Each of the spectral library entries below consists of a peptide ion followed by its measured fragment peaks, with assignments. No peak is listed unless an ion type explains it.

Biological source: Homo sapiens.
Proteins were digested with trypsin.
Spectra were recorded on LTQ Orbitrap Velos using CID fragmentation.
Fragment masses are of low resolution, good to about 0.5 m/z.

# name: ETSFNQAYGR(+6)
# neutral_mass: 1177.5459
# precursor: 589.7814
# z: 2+
238.0 ... 40 y2
300.2 ... 6 b3-H2O
384.2 ... 5 y3-NH3
401.2 ... 93 y3
402.2 ... 12 y3 isotope
431.2 ... 5 y7²⁺
447.2 ... 17 b4-H2O
472.3 ... 100 y4
473.3 ... 17 y4 isotope
561.2 ... 17 b5-H2O
600.3 ... 28 y5
601.4 ... 6 y5 isotope
689.3 ... 40 b6-H2O
697.3 ... 16 y6-NH3
714.3 ... 95 y6
715.3 ... 17 y6 isotope
760.3 ... 49 b7-H2O
861.5 ... 9 y7
923.3 ... 12 b8-H2O
948.4 ... 32 y8
949.5 ... 18 y8 isotope
Reliability: 0.99

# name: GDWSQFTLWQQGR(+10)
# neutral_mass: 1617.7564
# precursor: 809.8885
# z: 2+
370.2 ... 12 y3
446.2 ... 5 b4
480.2 ... 7 y4-H2O
481.2 ... 7 y4-NH3
498.2 ... 43 y4
499.1 ... 5 y4 isotope
684.3 ... 100 y5
685.3 ... 22 y5 isotope
703.2 ... 10 b6-H2O
721.3 ... 9 b6
780.4 ... 8 y6-NH3
881.5 ... 6 y7-NH3
898.4 ... 59 y7
899.5 ... 21 y7 isotope
907.4 ... 7 a8
917.4 ... 21 b8-H2O
935.4 ... 19 b8
936.4 ... 11 b8 isotope
1045.5 ... 44 y8
1046.5 ... 20 y8 isotope
1121.5 ... 14 b9
1173.6 ... 8 y9
1249.6 ... 8 b10
1260.6 ... 7 y10
1377.6 ... 8 b11
1378.6 ... 7 b11 isotope
Reliability: 0.99

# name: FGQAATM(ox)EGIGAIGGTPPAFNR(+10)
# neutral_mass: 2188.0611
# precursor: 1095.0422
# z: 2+
446.3 ... 5 y3
614.2 ... 6 y5
693.3 ... 7 y6-H2O
711.3 ... 100 y6
712.3 ... 39 y6 isotope
812.3 ... 9 y7
869.5 ... 22 y8
908.5 ... 9 y9-H2O
909.4 ... 11 y9-NH3 or b9
926.4 ... 90 y9
927.3 ... 44 y9 isotope
1004.3 ... 6 b10-H2O
1039.4 ... 42 y10
1040.4 ... 12 y10 isotope
1110.5 ... 10 y11
1111.5 ... 6 y11 isotope
1132.5 ... 10 b12-H2O
1150.4 ... 11 b12
1151.4 ... 7 b12 isotope
1167.5 ... 55 y12
1168.4 ... 41 y12 isotope
1263.5 ... 15 b13
1264.5 ... 13 b13 isotope
1337.5 ... 18 y14
1338.7 ... 16 y14 isotope
1460.5 ... 19 b16-H2O
1461.5 ... 17 b16-H2O isotope
1466.6 ... 9 y15
1467.5 ... 7 y15 isotope
1478.5 ... 14 b16
1613.8 ... 7 y16
1714.8 ... 6 y17
Reliability: 0.99

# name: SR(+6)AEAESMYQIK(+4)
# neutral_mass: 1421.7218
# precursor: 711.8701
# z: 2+
450.2 ... 16 b4
622.3 ... 13 a6
650.3 ... 50 b6
668.4 ... 26 y5-H2O or y11²⁺
737.4 ... 39 b7
773.4 ... 17 y6
840.3 ... 12 a8
868.4 ... 88 b8
869.4 ... 43 b8 isotope
973.5 ... 16 y8
974.4 ... 12 y8 isotope
1031.4 ... 48 b9
1032.4 ... 19 b9 isotope
1159.5 ... 100 b10
1160.5 ... 34 b10 isotope
1244.6 ... 19 a11
1272.5 ... 45 b11
1273.6 ... 15 b11 isotope
Reliability: 0.99

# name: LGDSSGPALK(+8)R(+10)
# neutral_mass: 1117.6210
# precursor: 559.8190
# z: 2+
321.3 ... 12 y2
330.3 ... 17 y6²⁺
417.3 ... 60 y8²⁺
434.4 ... 19 y3
474.5 ... 41 y9²⁺
505.3 ... 13 y4
517.3 ... 15 b6
602.4 ... 73 y5
603.3 ... 17 y5 isotope
659.4 ... 100 y6
660.4 ... 22 y6 isotope
746.4 ... 47 y7
747.4 ... 13 y7 isotope
798.4 ... 11 b9
833.5 ... 21 y8
948.5 ... 13 y9
1005.5 ... 14 y10
Reliability: 0.99

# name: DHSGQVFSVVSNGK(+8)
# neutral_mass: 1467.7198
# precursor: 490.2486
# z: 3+
386.4 ... 19 b7²⁺
413.3 ... 38 y4
423.1 ... 12 y8²⁺
429.7 ... 14 b8²⁺
512.2 ... 100 y5
513.3 ... 15 y5 isotope
525.1 ... 13 b5
572.1 ... 10 b11²⁺
611.3 ... 26 y6
624.2 ... 47 b6
625.2 ... 18 b6 isotope
698.3 ... 46 y7
699.3 ... 14 y7 isotope
771.2 ... 15 b7
840.3 ... 17 b8-H2O
Reliability: 0.99